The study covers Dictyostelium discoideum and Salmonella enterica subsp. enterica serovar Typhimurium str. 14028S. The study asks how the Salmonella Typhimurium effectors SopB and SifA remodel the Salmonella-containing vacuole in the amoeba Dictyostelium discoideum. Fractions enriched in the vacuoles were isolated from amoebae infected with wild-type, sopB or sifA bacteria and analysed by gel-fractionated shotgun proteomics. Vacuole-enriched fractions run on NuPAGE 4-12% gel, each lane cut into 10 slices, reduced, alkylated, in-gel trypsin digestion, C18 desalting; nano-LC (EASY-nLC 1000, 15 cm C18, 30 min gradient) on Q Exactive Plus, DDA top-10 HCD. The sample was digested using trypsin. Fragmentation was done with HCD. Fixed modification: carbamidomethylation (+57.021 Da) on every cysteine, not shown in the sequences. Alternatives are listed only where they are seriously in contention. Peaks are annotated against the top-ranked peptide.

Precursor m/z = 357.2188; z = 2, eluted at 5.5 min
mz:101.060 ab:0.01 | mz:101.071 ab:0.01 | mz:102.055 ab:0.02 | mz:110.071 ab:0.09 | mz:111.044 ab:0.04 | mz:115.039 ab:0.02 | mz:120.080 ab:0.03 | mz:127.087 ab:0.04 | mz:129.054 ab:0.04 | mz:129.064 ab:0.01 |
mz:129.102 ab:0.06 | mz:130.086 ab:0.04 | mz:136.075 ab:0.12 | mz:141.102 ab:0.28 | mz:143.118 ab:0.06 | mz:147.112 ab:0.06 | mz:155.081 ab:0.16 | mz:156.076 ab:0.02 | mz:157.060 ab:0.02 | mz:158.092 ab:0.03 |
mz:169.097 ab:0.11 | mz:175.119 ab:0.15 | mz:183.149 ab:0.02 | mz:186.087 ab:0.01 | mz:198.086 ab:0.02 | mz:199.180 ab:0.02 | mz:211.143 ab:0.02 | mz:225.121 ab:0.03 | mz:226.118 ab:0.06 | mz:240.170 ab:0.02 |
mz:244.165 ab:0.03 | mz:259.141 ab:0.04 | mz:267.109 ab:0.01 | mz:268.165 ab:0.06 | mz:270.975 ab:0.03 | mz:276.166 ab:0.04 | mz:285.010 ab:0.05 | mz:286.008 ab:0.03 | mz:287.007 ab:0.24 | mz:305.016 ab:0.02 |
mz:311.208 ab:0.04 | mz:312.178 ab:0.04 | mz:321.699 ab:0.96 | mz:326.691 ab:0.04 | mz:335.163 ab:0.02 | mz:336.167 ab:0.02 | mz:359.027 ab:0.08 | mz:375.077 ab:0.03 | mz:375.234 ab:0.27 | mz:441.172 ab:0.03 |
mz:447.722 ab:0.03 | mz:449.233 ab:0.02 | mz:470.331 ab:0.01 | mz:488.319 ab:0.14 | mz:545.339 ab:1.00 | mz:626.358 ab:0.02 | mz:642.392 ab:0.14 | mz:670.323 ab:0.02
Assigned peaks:
| m/z | ion |
|---|---|
| 175.119 | y1 +R |
| 276.166 | y2 +T |
| 375.234 | y3 +V |
| 488.319 | y4 +I |
| 545.339 | y5 +G |
| 642.392 | y6 +P |
| 321.699 | y6^2+ |
| 169.097 | b2 +AP |
| 226.118 | b3 +G |
| 158.092 | y1-NH3 |
| 259.141 | y2-NH3 |
| 141.102 | a2 |
| 127.087 | int PG-CO |
| 155.081 | int PG |
| 268.165 | int PGI |
Likeliest peptide: APGIVTR
Probability correct: 0.99
Close rivals: nothing close
Calculated monoisotopic mass: 712.4232 Da
Precursor error: -0.2 ppm
Share of listed intensity explained: 69%
Measured neutral mass: 712.423 Da
Order not shown by the fragments: none